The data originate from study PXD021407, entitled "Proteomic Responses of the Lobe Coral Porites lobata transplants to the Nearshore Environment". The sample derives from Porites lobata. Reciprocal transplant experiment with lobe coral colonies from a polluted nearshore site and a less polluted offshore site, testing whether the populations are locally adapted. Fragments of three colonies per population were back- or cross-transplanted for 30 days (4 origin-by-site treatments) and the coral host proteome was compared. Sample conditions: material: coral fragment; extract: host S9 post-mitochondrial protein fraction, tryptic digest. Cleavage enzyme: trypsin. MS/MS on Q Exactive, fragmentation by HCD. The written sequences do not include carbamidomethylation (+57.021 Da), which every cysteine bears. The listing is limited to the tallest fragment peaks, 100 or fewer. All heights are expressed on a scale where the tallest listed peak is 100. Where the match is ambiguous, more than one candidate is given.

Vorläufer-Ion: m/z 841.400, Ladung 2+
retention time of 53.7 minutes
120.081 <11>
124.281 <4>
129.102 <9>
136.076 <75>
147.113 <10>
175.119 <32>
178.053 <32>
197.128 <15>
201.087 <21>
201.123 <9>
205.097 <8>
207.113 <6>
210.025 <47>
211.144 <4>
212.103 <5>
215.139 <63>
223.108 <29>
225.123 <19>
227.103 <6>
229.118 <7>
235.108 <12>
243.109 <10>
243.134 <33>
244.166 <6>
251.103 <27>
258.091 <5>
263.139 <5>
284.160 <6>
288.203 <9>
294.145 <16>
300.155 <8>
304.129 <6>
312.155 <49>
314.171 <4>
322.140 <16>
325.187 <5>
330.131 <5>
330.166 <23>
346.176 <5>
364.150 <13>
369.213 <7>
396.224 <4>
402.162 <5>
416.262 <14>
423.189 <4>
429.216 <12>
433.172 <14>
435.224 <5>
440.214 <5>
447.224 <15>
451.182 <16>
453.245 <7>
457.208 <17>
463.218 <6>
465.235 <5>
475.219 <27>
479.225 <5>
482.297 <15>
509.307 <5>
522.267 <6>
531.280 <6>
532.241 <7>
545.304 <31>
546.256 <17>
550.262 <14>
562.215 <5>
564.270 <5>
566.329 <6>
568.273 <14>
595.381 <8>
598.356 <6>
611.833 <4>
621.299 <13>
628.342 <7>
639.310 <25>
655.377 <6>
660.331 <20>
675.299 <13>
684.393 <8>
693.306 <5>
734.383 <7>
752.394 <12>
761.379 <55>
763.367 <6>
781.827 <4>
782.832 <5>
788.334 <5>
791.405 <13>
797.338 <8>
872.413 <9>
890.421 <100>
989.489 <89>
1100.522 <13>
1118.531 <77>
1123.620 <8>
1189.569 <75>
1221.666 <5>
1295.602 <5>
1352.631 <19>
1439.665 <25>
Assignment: ELSYAEVETDEQLR
Match probability: 99%
Mods: none; Chemical formula: C71H112N18O29; Calculated monoisotopic mass: 1680.7843 Da; Bond coverage: 12 of 13; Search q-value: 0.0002; From protein: Tropomyosin (PLOB_00017817, A0ABN8NG79); Protein's organism: Porites lobata; Measured neutral mass: 1680.785 Da
What each peak is:
- imm(Y), 136.076
- y1, 175.119
- internal AE, 201.087
- internal LS, 201.123
- internal YA-CO, 207.113
- a2, 215.139
- internal SY-CO, 223.108
- b2-H2O, 225.123
- internal EV, 229.118
- internal YA, 235.108
- b2, 243.134
- internal SY, 251.103
- y2, 288.203
- internal AEV, 300.155
- internal SYA-H2O, 304.129
- b3-H2O, 312.155
- internal SYA, 322.140
- b3, 330.166
- internal YAE, 364.150
- y3, 416.262
- internal LSYA, 435.224
- internal SYAE, 451.182
- internal YAEV, 463.218
- b4-H2O, 475.219
- y4, 545.304
- b5-H2O, 546.256
- b5, 564.270
- y5, 660.331
- b6-H2O, 675.299
- b6, 693.306
- y6, 761.379
- y7-H2O, 872.413
- y7, 890.421
- y8, 989.489
- y9-H2O, 1100.522
- y9, 1118.531
- y10, 1189.569
- y11, 1352.631
- y12, 1439.665